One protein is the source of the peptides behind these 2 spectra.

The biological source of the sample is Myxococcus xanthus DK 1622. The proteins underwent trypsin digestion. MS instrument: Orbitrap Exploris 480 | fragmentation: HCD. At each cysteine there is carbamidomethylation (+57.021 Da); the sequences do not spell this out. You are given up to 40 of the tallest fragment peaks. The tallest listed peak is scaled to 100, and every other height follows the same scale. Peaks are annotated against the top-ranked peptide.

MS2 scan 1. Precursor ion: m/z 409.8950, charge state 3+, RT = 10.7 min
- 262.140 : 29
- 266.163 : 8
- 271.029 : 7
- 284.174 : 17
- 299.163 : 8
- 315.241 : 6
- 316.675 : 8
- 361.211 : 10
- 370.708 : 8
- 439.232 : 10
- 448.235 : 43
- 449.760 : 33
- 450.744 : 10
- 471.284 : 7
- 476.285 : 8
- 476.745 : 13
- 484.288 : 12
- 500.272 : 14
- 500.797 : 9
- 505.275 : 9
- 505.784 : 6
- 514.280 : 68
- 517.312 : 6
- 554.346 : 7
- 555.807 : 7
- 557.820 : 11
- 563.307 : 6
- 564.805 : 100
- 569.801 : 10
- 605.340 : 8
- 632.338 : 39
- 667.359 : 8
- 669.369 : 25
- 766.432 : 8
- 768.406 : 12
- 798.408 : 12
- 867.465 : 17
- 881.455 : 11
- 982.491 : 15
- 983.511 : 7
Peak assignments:
| m/z | ion |
|---|---|
| 262.140 | y2 |
| 361.211 | y3 |
| 449.760 | y8++ |
| 514.280 | y9++ |
| 564.805 | y10++ |
| 867.465 | b8 |
| 505.275 | y9-H2O++ |
Peptide matches:
1. VTEGRPNIVDK, confident, 98%

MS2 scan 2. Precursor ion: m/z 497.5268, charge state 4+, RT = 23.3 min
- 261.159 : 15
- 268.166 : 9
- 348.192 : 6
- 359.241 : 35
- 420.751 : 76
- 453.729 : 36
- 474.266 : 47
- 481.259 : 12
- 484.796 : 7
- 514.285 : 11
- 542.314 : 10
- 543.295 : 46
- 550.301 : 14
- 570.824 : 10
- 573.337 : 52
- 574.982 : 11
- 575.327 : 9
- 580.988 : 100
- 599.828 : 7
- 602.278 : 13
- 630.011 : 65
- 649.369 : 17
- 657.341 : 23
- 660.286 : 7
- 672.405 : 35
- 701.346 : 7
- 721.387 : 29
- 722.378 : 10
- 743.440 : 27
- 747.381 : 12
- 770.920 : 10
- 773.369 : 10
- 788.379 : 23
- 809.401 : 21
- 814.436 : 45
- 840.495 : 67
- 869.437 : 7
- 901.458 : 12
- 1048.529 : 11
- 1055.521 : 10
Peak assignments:
| m/z | ion |
|---|---|
| 359.241 | y3 |
| 474.266 | y4 |
| 573.337 | y5 |
| 672.405 | y6 |
| 743.440 | y7 |
| 840.495 | y8 |
| 420.751 | y8++ |
| 484.796 | y9++ |
| 542.314 | y10++ |
| 599.828 | y11++ |
| 657.341 | y12++ |
| 721.387 | y13++ |
| 481.259 | y13+++ |
| 770.920 | y14++ |
| 514.285 | y14+++ |
| 814.436 | y15++ |
| 543.295 | y15+++ |
| 580.988 | y16+++ |
| 630.011 | y17+++ |
| 261.159 | FI internal |
| 268.166 | PAV internal |
| 348.192 | FIS internal |
Peptide matches:
1. VFISVKDDDKPAVVDLAR, confident, 99%

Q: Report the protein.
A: Carbamoyl phosphate synthase large chain (carB, Q1D6Y8).

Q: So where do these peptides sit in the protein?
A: VFISVKDDDKPAVVDLAR (946-963), VTEGRPNIVDK (995-1005).

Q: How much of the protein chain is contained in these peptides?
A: 29/1083 residues (3%).